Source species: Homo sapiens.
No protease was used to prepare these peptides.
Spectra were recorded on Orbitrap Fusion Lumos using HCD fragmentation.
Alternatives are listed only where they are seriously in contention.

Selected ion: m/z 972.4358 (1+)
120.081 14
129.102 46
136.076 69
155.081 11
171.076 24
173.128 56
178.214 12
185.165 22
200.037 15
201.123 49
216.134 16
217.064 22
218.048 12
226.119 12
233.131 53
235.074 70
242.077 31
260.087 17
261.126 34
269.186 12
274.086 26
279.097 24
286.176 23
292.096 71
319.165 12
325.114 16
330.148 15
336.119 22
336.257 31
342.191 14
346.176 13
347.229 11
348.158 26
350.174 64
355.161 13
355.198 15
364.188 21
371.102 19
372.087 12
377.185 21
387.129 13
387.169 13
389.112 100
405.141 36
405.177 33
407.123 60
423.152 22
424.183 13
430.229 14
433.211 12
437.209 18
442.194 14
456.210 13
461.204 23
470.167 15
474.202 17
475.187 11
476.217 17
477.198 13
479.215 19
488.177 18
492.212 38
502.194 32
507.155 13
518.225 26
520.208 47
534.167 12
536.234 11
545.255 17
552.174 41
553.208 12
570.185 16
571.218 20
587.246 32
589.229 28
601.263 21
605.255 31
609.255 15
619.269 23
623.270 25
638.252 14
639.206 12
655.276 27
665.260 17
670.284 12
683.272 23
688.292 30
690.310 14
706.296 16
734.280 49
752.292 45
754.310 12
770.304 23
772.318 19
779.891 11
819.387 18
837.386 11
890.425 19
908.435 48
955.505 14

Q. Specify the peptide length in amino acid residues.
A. Length: 9 residues.

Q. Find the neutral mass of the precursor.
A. From (m/z − 1.00728) × 1 we get 971.429 Da.

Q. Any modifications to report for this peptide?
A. Yep: oxidation on M7.

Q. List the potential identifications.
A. SLYDGSM[+15.9949]LA
Confidence: 99%

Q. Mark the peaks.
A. imm. Y at 136.076; a2 at 173.128; b2 at 201.123; internal DGS-H2O at 242.077; internal DGS at 260.087; internal GSM[+15.9949]-H2O at 274.086; y3-CH4SO at 286.176; internal GSM[+15.9949] at 292.096; internal SM[+15.9949]L-H2O at 330.148; internal YDG at 336.119; internal SM[+15.9949]L at 348.158; y3 at 350.174; b3 at 364.188; internal GSM[+15.9949]L at 405.177; internal DGSM[+15.9949] at 407.123; internal YDGS at 423.152; y5-CH4SO at 430.229; y4 at 437.209; b4-H2O at 461.204; y5-H2O at 476.217; b4 at 479.215; b5-H2O at 518.225; b5 at 536.234; y6-CH4SO at 545.255; b6-H2O at 605.255; y6 at 609.255; b6 at 623.270; b7-H2O at 752.292; y7-H2O at 754.310; b7 at 770.304; y7 at 772.318; b8-CH4SO at 819.387; p-CH4SO at 908.435

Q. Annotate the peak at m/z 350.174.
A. Peak m/z 350.174 -> y3: the last 3 residues (MLA), charge 1+.

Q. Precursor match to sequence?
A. The deviation from the calculated m/z of 972.4343 is +1.6 ppm.

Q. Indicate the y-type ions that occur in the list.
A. y3, y4, y6 and y7.